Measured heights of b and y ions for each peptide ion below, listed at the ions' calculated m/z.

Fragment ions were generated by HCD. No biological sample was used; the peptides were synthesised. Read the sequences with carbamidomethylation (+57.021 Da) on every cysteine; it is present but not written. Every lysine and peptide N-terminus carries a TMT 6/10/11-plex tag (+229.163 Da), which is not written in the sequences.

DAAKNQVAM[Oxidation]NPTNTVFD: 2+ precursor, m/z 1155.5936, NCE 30
• 281.113;9 = y2
• 345.197;31 = b1
• 416.234;7 = b2
• 487.271;9 = b3
• 628.872;32 = b8++
• 702.389;22 = b9++
• 759.411;100 = b10++
• 793.373;40 = y7
• 807.937;16 = b11++
• 844.529;18 = b4
• 858.461;44 = b12++
• 915.483;96 = b13++
• 958.572;10 = b5
• 966.006;81 = b14++
• 1015.541;62 = b15++
• 1086.631;21 = b6
• 1089.075;39 = b16++
• 1185.699;40 = b7
• 1256.736;28 = b8
• 1403.772;15 = b9
• 1517.815;35 = b10

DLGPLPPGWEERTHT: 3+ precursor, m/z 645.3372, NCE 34
• 120.066;1 = y1
• 257.124;3 = y2
• 345.197;16 = b1
• 358.172;1 = y3
• 458.281;12 = b2
• 479.723;2 = y7++
• 508.233;3 = y8++
• 515.303;100 = b3
• 556.760;22 = y9++
• 605.286;38 = y10++
• 612.355;17 = b4
• 643.316;6 = y5
• 725.440;48 = b5
• 772.358;4 = y6
• 958.438;2 = y7
• 1015.459;7 = y8
• 1112.512;22 = y9
• 1209.565;4 = y10

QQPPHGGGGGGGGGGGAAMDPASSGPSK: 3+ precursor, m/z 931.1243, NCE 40
• 280.684;6 = y3++
• 358.229;46 = b1
• 376.276;32 = y1
• 409.230;13 = b5++
• 437.740;12 = b6++
• 463.308;10 = y2
• 466.251;12 = b7++
• 486.287;100 = b2
• 494.762;15 = b8++
• 523.272;17 = b9++
• 551.783;14 = b10++
• 560.361;37 = y3
• 580.294;13 = b11++
• 583.340;9 = b3
• 608.805;8 = b12++
• 617.382;45 = y4
• 637.315;12 = b13++
• 665.826;18 = b14++
• 694.337;21 = b15++
• 704.414;29 = y5
• 722.848;48 = b16++
• 758.366;20 = b17++
• 791.446;31 = y6
• 817.452;25 = b5
• 862.483;11 = y7
• 874.473;9 = b6
• 959.536;46 = y8
• 1074.563;6 = y9

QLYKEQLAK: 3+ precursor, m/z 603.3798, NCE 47
• 358.229;100 = b1
• 376.276;78 = y1
• 447.313;45 = y2
• 471.313;45 = b2
• 496.321;5 = b4++
• 560.397;17 = y3
• 560.842;10 = b5++
• 624.871;12 = b6++
• 634.376;26 = b3
• 669.413;4 = y7++
• 688.456;12 = y4
• 725.955;7 = y8++
• 817.498;19 = y5

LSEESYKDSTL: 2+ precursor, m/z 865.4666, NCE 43
• 132.102;1 = y1
• 233.150;2 = y2
• 343.254;100 = b1
• 430.286;52 = b2
• 559.329;61 = b3
• 648.366;4 = b7++
• 688.371;70 = b4
• 705.879;31 = b8++
• 749.396;4 = b9++
• 775.404;47 = b5
• 792.466;19 = y5
• 799.919;2 = b10++
• 938.467;15 = b6
• 1042.562;13 = y7
• 1171.604;6 = y8
• 1300.647;2 = y9
• 1387.679;8 = y10

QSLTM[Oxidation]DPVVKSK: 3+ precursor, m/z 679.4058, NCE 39
• 358.229;16 = b1
• 376.276;6 = y1
• 410.786;5 = y3++
• 445.261;10 = b2
• 460.321;10 = y4++
• 463.308;11 = y2
• 509.855;2 = y5++
• 558.381;100 = y6++
• 615.895;2 = y7++
• 659.393;5 = b4
• 820.566;4 = y3
• 919.634;3 = y4
• 921.455;4 = b6
• 1115.755;3 = y6

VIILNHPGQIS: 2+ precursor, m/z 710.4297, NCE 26
• 110.071;3 = immonium H
• 329.239;9 = b1
• 347.193;2 = y3
• 442.323;7 = b2
• 460.300;8 = b6++
• 501.267;72 = y5
• 508.826;1 = b7++
• 537.337;10 = b8++
• 555.407;9 = b3
• 601.366;78 = b9++
• 638.326;4 = y6
• 657.908;98 = b10++
• 668.491;10 = b4
• 752.369;3 = y7
• 782.534;40 = b5
• 865.453;2 = y8
• 919.593;100 = b6
• 978.537;3 = y9
• 1073.667;2 = b8
• 1091.621;9 = y10

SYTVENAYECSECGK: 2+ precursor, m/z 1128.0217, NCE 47
• 317.202;100 = b1
• 376.276;15 = y1
• 433.297;22 = y2
• 480.266;67 = b2
• 581.313;71 = b3
• 593.328;16 = y3
• 680.382;20 = b4
• 722.370;3 = y4
• 809.424;28 = b5
• 923.467;16 = b6
• 969.433;3 = y6
• 994.504;5 = b7

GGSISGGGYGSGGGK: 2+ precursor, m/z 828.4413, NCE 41
• 287.192;19 = b1
• 344.213;22 = b2
• 376.276;27 = y1
• 431.245;100 = b3
• 433.297;25 = y2
• 490.319;25 = y3
• 544.329;50 = b4
• 547.340;40 = y4
• 631.361;40 = b5
• 634.372;27 = y5
• 688.383;20 = b6
• 691.394;53 = y6
• 745.404;22 = b7
• 802.426;36 = b8
• 854.457;20 = y7
• 911.478;24 = y8
• 965.489;26 = b9
• 968.500;22 = y9
• 1022.510;20 = b10
• 1025.521;35 = y10
• 1109.542;15 = b11
• 1112.553;47 = y11
• 1166.564;11 = b12
• 1223.585;8 = b13
• 1225.637;8 = y12
• 1280.607;4 = b14
• 1312.669;4 = y13
• 1369.691;7 = y14

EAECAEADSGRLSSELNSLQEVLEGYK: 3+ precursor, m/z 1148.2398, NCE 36
• 359.213;37 = b1
• 376.276;67 = y1
• 430.250;20 = b2
• 539.339;18 = y2
• 559.292;30 = b3
• 596.361;97 = y3
• 703.314;14 = b11++
• 719.323;16 = b4
• 725.403;52 = y4
• 790.360;19 = b5
• 838.487;67 = y5
• 911.410;24 = b15++
• 919.403;36 = b6
• 937.556;34 = y6
• 967.952;11 = b16++
• 990.440;13 = b7
• 1024.973;21 = b17++
• 1066.598;30 = y7
• 1068.489;24 = b18++
• 1105.467;90 = b8
• 1125.031;18 = b19++
• 1169.626;100 = y19++
• 1189.061;38 = b20++
• 1192.499;7 = b9
• 1194.657;25 = y8
• 1227.140;5 = y20++
• 1253.582;60 = b21++
• 1262.658;17 = y21++
• 1303.116;31 = b22++
• 1307.741;10 = y9
• 1359.658;15 = b23++
• 1394.773;11 = y10
• 1442.713;9 = y24++
• 1452.690;6 = b25++
• 1508.816;7 = y11
• 1542.753;10 = y26++
• 1621.900;6 = y12

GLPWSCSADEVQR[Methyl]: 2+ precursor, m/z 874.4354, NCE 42
• 189.135;41 = y1
• 287.192;100 = b1
• 317.193;5 = y2
• 400.276;54 = b2
• 416.262;14 = y3
• 497.328;4 = b3
• 545.304;33 = y4
• 660.331;5 = y5
• 683.408;11 = b4
• 731.368;3 = y6
• 770.440;8 = b5
• 818.400;9 = y7
• 930.471;3 = b6
• 978.431;5 = y8
• 1065.463;8 = y9
• 1203.567;6 = b9
• 1251.542;3 = y10
• 1332.609;4 = b10
• 1348.595;14 = y11

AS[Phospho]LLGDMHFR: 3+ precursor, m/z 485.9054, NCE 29
• 175.119;13 = y1
• 230.127;32 = y3++
• 295.647;63 = y4++
• 301.207;4 = b1
• 322.187;34 = y2
• 353.160;19 = y5++
• 381.671;60 = y6++
• 438.213;19 = y7++
• 459.246;86 = y3
• 468.206;17 = b2
• 494.755;2 = y8++
• 567.764;3 = b8++
• 581.290;34 = b3
• 590.287;36 = y4
• 694.374;10 = b4
• 705.314;20 = y5
• 751.395;3 = b5
• 762.335;100 = y6
• 866.422;15 = b6
• 875.419;5 = y7
• 997.463;3 = b7

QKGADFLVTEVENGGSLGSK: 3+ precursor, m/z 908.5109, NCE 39
• 120.081;3 = immonium F
• 317.210;1 = y4++
• 358.229;4 = b1
• 376.276;28 = y1
• 422.276;4 = b4++
• 463.308;14 = y2
• 479.790;100 = b5++
• 520.329;42 = y3
• 553.324;60 = b6++
• 609.866;85 = b7++
• 633.413;15 = y4
• 659.400;49 = b8++
• 709.924;19 = b9++
• 715.487;3 = b2
• 720.445;11 = y5
• 774.445;26 = b10++
• 777.467;10 = y6
• 823.980;5 = b11++
• 834.488;22 = y7
• 843.545;2 = b4
• 888.501;5 = b12++
• 945.522;2 = b13++
• 948.531;14 = y8
• 958.572;12 = b5
• 1077.574;13 = y9
• 1105.641;5 = b6
• 1176.642;5 = y10
• 1218.725;5 = b7
• 1305.685;3 = y11
• 1317.793;3 = b8
• 1406.732;2 = y12